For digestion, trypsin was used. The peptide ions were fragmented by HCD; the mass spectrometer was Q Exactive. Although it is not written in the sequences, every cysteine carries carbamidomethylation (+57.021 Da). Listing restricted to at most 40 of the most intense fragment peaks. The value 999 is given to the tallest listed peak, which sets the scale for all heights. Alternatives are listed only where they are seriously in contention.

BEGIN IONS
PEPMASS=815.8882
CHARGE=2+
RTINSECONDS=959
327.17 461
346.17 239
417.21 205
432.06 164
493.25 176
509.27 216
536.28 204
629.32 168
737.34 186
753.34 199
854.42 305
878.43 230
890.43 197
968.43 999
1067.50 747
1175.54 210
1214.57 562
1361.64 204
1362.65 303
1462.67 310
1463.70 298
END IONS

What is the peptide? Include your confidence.
APTFFVSQEDQSFK (99%)

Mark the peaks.
mz,ion
346.17,internal PTF
417.21,b4
493.25,internal PTFF
509.27,y4
753.34,y6
878.43,b8
968.43,y8
1067.50,y9
1214.57,y10
1361.64,y11
1362.65,y11 13C
1462.67,y12

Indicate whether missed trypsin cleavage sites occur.
No, none.

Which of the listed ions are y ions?
y4, y6, y8, y9, y10, y11 and y12.

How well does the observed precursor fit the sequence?
That is an error of -3.5 ppm, since the calculated m/z is 815.8910.

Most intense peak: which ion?
m/z 968.43 corresponds to y8, i.e. the last 8 residues (SQEDQSFK), charge 1+.